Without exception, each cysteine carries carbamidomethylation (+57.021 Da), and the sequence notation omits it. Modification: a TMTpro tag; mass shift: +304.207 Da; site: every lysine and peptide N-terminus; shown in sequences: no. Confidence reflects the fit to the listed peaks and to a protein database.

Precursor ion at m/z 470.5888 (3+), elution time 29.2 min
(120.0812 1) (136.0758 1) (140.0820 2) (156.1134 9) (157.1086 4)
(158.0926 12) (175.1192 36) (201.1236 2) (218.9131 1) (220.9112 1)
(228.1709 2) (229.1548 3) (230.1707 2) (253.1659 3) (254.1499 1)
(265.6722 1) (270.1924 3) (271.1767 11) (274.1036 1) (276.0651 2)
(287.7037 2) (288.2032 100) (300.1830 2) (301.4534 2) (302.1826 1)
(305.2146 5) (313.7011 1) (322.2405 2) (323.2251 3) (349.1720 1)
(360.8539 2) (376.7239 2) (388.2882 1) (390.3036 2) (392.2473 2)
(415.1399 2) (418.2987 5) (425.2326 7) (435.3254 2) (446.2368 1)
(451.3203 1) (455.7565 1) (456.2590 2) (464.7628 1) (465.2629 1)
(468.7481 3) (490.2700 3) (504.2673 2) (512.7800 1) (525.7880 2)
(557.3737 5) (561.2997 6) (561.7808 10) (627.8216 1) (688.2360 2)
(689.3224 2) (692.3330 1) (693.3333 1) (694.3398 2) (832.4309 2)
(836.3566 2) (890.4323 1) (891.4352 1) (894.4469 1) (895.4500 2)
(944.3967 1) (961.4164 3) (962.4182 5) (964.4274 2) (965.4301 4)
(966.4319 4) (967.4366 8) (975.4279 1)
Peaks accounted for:
y1-H2O: 157.1086
y1-NH3: 158.0926
y1: 175.1192
y2-H2O: 270.1924
y2-NH3: 271.1767
internal DSA: 274.1036
internal CD: 276.0651
b2²⁺: 287.7037
y2: 288.2032
whole tag: 305.2146
a1: 390.3036
b1: 418.2987
b4²⁺: 425.2326
y4-H2O: 456.2590
b5²⁺: 468.7481
b6²⁺: 504.2673
b2-NH3: 557.3737
y5: 561.2997
b7²⁺: 561.7808
b4-NH3: 832.4309
y7: 836.3566
y8-NH3: 975.4279
Sequence: LRCDSADLR (prob. 0.99)
Modifications: only the fixed ones | Formula: C51[13C]7H101N17[15N]2O19S | Theoretical neutral mass: 1408.7417 Da | Error: +2.0 ppm | Cleavages seen: 7 of 8 | Source protein: Bcl-2-associated transcription factor 1 (Bclaf1, Q8K019) | Residues: 684-692 | Neutral mass: 1408.745 Da

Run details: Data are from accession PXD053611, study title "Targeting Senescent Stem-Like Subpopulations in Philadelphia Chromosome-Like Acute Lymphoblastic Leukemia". This sample is of Mus musculus origin. Recorded for this sample: run type: fraction series; material: leukemia cells from xenograft; health: CRLF2-rearranged Ph-like B-cell acute lymphoblastic leukemia; treatment: ruxolitinib in vivo; extract: TiO2 phosphopeptide enrichment; mixed channels: ruxolitinib 0, 3, 7, 28, 56 days in two xenograft models; fraction: 10. Cleaved with trypsin. MS/MS on Q Exactive HF, fragmentation by HCD.